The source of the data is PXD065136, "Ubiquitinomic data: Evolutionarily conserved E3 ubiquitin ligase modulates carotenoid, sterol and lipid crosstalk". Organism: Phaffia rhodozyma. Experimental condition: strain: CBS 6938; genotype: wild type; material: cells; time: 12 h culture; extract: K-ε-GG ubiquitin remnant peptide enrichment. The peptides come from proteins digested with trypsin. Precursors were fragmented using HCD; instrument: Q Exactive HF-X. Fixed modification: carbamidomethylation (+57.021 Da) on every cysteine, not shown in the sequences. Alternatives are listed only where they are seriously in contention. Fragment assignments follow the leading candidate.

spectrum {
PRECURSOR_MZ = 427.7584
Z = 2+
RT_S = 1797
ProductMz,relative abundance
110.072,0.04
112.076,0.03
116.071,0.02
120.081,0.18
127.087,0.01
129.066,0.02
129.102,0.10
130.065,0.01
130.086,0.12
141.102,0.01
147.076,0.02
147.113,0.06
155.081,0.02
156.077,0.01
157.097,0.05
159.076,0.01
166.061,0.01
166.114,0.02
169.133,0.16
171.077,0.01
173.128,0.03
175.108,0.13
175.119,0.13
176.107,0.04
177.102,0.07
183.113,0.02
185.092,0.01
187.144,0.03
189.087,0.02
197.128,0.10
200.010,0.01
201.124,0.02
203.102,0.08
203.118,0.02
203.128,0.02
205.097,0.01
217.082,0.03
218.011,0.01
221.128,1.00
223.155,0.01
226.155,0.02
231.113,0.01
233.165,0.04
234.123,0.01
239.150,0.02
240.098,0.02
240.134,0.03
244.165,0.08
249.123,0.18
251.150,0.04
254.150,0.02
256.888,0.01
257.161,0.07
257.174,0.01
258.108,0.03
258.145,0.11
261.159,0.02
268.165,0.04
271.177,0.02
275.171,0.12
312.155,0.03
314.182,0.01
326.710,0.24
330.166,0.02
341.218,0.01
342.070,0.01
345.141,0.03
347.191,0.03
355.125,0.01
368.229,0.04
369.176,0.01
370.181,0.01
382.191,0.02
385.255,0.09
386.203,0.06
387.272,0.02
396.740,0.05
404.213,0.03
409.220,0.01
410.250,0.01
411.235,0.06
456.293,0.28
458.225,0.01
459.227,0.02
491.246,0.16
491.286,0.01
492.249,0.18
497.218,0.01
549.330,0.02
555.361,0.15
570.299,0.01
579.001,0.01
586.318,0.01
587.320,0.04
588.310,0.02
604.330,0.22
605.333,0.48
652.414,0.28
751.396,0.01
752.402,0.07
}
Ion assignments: 175.12 y_1 +R, 385.26 y_3 +PL, 456.29 y_4 +A, 555.36 y_5 +V, 652.41 y_6 +P, 326.71 y_6^2+, 203.10 b_2 +TT, 271.18 y_2-NH3, 368.23 y_3-NH3, 185.09 b_2-H2O, 175.11 a_2, 268.17 int PVA
Peptide: TTPVAPLR
Reliability: almost certain, 99%
Other contenders: nothing close
Theoretical neutral mass: 853.5022 Da
Precursor error: +0.1 ppm
Bonds covered: 5 of 7
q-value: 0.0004
Source protein: Uncharacterized conserved protein (A0A0F7SWP8)
Organism: Phaffia rhodozyma